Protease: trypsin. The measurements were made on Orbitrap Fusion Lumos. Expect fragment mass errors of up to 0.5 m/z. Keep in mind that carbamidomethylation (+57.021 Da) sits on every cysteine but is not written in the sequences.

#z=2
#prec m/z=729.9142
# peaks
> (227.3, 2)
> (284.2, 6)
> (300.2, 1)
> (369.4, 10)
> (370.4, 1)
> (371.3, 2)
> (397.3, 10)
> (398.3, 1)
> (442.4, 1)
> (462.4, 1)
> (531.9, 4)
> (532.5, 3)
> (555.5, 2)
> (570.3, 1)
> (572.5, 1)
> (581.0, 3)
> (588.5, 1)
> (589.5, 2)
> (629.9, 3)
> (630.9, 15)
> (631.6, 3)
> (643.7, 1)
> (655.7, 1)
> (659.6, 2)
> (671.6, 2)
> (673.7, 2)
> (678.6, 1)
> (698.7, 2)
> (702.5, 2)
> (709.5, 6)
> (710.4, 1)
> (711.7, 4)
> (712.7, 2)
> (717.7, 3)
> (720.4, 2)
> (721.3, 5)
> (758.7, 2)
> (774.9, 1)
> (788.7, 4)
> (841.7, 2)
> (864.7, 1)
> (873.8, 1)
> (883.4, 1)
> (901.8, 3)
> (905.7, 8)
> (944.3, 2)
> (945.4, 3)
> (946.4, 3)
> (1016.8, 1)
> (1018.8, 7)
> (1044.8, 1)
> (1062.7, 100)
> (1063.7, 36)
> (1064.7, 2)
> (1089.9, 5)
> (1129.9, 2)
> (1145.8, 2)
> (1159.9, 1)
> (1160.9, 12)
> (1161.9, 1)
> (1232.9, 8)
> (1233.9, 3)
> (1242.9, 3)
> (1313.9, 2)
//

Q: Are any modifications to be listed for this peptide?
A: The answer is no.

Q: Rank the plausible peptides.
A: LIGIPTFGVVGEEK, 0.99

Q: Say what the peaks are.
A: y7 (717.7), y10 (1062.7), y10(2+) (531.9), y12 (1232.9), y13(2+) (673.7), b3 (284.2), b4 (397.3), a4 (369.4), prec-H2O(2+) (721.3), b4 isotope (398.3), y10 isotope (1063.7), y12 isotope (1233.9)

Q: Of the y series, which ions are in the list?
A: y7, y10, y12 and y13.